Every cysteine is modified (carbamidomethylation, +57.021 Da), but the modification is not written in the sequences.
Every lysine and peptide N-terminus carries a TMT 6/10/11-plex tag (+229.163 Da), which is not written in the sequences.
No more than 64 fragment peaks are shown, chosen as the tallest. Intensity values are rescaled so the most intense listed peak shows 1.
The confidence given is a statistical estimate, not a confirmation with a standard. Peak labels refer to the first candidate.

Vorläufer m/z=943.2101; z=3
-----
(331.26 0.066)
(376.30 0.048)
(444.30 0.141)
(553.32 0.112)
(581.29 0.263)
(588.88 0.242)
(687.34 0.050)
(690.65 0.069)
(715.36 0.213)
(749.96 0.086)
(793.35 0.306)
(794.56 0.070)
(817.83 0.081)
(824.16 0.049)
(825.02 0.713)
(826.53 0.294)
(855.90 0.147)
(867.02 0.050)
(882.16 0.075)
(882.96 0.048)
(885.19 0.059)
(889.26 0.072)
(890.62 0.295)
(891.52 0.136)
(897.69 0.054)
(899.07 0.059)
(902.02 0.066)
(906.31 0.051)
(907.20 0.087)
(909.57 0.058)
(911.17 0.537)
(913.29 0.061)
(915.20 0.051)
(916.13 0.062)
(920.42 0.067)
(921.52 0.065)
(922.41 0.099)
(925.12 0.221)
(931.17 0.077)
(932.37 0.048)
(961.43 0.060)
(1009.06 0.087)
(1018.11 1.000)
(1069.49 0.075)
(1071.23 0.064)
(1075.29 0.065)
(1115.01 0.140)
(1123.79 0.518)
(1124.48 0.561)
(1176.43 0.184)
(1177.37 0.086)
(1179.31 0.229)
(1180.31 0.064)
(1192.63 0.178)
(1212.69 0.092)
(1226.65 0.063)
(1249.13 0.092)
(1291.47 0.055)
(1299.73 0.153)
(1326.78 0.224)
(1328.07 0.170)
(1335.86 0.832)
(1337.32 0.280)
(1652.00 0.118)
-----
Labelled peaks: 331.26 [b1], 376.30 [y1], 444.30 [b2], 553.32 [a3], 581.29 [b3], 588.88 [y8 3+ or y5 2+], 749.96 [y13 3+], 793.35 [b5], 817.83 [b11-NH3 2+ or b11-H2O 2+], 825.02 [y7 2+], 826.53 [b11 2+], 906.31 [b6], 961.43 [y10 2+], 1009.06 [y11-H2O 2+], 1018.11 [y11 2+], 1069.49 [b13 2+], 1115.01 [y13-H2O 2+], 1124.48 [y13 2+], 1176.43 [y5], 1177.37 [y5 iso1], 1179.31 [b9], 1180.31 [b9 iso1], 1192.63 [y14 2+], 1226.65 [b15 2+], 1249.13 [y15 2+], 1291.47 [y6], 1652.00 [b11]
Likeliest peptide: TLHPDLGTDKDKEQWK
Confidence: high, 99%
Modifications: only the fixed ones; Molecular formula: C116[13C]16H211N27[15N]4O36; Calculated mass: 2826.6051 Da; Cleavages seen: 10 of 15; Source protein: L-lactate dehydrogenase A chain (LDHA, P00338); Residues: 213-228; Protein's organism: Homo sapiens; Order not fixed by the main ion series: P4-D5, G7-D9, K12-E13, Q14-W15

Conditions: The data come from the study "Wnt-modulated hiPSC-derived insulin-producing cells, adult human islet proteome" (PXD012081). Sample source (organism): Homo sapiens. Conditions of this sample: run type: fraction series; material: hiPSC-derived pancreatic endocrine cells and adult pancreatic islets (mixed in TMT pool); extract: basic pH reversed-phase peptide fraction. Cleavage enzyme: trypsin. For these measurements the instrument was Orbitrap Fusion and fragmentation was done by CID. Fragments were measured at unit resolution, so match them within 0.5 m/z.